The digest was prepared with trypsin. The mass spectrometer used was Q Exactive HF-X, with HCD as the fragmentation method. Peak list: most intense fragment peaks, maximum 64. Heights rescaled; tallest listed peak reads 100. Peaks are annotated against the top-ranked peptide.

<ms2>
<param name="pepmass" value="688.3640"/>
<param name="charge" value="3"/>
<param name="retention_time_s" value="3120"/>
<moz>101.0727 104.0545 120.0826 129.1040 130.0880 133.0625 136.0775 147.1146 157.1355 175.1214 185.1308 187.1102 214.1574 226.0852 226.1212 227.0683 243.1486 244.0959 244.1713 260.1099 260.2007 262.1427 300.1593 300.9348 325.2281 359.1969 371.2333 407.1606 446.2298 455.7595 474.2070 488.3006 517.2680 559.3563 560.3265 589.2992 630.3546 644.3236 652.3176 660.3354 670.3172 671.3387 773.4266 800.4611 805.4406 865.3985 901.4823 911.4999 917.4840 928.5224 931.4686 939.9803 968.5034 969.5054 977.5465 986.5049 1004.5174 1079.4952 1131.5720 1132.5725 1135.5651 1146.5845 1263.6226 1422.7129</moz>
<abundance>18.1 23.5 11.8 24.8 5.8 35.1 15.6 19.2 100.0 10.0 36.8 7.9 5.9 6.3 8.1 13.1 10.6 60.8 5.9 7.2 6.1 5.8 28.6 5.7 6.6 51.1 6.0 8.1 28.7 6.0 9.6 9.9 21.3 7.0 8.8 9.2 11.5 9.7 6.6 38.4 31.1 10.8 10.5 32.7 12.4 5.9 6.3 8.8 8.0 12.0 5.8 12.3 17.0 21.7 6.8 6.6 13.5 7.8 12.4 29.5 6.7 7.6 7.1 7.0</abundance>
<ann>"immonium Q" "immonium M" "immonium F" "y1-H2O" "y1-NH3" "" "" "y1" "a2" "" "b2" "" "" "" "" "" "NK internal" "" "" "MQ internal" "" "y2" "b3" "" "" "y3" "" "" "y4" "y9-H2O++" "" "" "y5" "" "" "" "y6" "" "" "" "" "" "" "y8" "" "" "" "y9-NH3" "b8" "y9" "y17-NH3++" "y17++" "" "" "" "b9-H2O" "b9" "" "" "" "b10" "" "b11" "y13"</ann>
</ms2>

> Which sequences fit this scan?
AIDVNKFESMQIGLASPDK, 0.99

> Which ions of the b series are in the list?
b2, b3, b8, b9, b10 and b11.

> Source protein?
DNA-directed RNA polymerase subunit beta' (rpoC, A0AB35G0Q7, Leuconostoc gelidum), residues 2 to 20 (other genes whose proteins hold it: 1).

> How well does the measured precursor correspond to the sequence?
+14.4 ppm, based on a calculated m/z of 688.3541.

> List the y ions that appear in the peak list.
y1, y2, y3, y4, y5, y6, y8, y9, y13 and y17.